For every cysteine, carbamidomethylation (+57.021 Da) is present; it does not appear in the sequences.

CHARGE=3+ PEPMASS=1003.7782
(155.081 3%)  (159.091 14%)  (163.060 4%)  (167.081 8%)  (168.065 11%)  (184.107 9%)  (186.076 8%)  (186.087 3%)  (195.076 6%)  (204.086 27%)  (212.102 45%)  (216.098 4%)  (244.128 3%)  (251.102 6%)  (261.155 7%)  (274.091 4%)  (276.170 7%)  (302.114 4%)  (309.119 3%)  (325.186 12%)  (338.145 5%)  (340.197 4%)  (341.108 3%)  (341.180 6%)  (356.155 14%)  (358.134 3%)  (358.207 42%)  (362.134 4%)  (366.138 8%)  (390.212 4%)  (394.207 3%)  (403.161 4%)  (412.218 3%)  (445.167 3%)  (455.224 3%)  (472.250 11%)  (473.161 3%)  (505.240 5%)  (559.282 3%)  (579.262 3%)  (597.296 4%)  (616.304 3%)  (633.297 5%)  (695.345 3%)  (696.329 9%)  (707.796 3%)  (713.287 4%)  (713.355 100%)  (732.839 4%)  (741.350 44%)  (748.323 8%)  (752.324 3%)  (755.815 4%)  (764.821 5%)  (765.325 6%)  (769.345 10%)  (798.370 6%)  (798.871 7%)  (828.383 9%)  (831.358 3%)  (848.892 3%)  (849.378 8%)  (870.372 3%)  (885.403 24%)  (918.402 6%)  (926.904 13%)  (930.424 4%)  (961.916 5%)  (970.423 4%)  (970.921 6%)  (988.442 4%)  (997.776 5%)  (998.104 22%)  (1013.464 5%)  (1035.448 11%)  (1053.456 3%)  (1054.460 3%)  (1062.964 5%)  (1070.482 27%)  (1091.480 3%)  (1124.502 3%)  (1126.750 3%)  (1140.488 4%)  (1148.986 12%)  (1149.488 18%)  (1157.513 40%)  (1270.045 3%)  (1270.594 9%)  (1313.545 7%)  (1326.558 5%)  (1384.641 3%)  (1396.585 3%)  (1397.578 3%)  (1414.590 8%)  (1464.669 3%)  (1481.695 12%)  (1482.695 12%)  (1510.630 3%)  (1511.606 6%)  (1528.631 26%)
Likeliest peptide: FKNDQDTWDYTNPNLSGQGDPGSNPNK
Match probability: 0.99
Modified residues: none; Chemical formula: C128H185N37O48; Calculated mass: 3008.3173 Da; Error: -1.5 ppm; Cleavages seen: 24 of 26; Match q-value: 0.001; Peptide ends: one end was not made by the enzyme; Stretches of unproven order: F1-K2, N26-K27
Ion assignments: 155.081 is internal-PG, 159.091 is immonium W, 184.107 is internal-NP-CO, 186.087 is internal-GQ, 212.102 is internal-NP, 216.098 is internal-TN, 244.128 is y2-NH3, 261.155 is y2, 276.170 is b2, 302.114 is internal-WD, 325.186 is internal-PNL, 340.197 is y3-H2O, 341.180 is y3-NH3, 356.155 is internal-PGSN, 358.134 is internal-NDQ, 358.207 is y3, 390.212 is b3, 403.161 is internal-DTW, 412.218 is internal-PNLS, 455.224 is y4-NH3, 472.250 is y4, 473.161 is internal-NDQD, 505.240 is b4, 559.282 is y5, 579.262 is y12++, 597.296 is internal-PNLSGQ, 616.304 is y6, 633.297 is b5, 695.345 is y7-H2O, 696.329 is y7-NH3, 707.796 is b11++, 713.355 is y7, 732.839 is y15-NH3++, 741.350 is y15++, 748.323 is b6, 755.815 is b12-H2O++, 764.821 is b12++, 765.325 is b12++ M+1, 798.370 is y16++, 798.871 is y16++ M+1, 828.383 is y8, 831.358 is b7-H2O, 848.892 is y17++, 849.378 is b7, 870.372 is b14++, 885.403 is y9, 918.402 is b15-NH3++, 926.904 is b15++, 930.424 is y18++, 961.916 is b16-NH3++, 970.423 is b16++, 970.921 is b16++ M+1, 997.776 is precursor-H2O+++, 998.104 is precursor-NH3+++, 1013.464 is y10, 1035.448 is b8, 1053.456 is y11-NH3, 1054.460 is y11-NH3 M+1, 1062.964 is b18++, 1070.482 is y11, 1091.480 is b19++, 1140.488 is y12-NH3, 1148.986 is b20++, 1149.488 is b20++ M+1, 1157.513 is y12, 1270.594 is y13, 1313.545 is b10, 1326.558 is b24++, 1384.641 is y14, 1396.585 is b11-H2O, 1397.578 is b11-H2O M+1, 1414.590 is b11, 1464.669 is y15-NH3, 1481.695 is y15, 1482.695 is y15 M+1, 1510.630 is b12-H2O, 1511.606 is b12-NH3, 1528.631 is b12

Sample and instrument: Proteolysis was carried out with trypsin. Precursor fragmentation: HCD.